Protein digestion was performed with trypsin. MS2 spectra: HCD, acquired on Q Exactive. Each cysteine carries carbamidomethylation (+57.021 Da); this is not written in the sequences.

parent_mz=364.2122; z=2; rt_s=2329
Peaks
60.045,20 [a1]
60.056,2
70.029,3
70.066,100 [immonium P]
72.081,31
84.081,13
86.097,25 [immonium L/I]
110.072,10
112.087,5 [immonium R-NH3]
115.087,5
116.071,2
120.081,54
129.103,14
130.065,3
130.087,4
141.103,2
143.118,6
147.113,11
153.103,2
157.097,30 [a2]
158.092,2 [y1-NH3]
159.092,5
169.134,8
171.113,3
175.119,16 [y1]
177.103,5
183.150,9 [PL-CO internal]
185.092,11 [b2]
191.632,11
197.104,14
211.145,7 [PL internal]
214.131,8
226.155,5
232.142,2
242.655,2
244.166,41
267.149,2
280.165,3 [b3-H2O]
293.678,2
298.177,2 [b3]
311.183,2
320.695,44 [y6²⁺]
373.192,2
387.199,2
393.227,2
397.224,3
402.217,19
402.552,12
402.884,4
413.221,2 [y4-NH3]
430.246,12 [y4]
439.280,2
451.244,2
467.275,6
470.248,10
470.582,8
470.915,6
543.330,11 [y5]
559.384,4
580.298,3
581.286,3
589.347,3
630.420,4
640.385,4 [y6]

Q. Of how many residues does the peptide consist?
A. It contains 7 residues.

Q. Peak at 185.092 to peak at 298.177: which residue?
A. The residue mass of leucine or isoleucine (L/I) is 113.084, which matches the gap of 113.085.

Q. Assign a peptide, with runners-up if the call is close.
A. SPLSPAR [probable, 90%]

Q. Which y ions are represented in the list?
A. y1, y4, y5 and y6.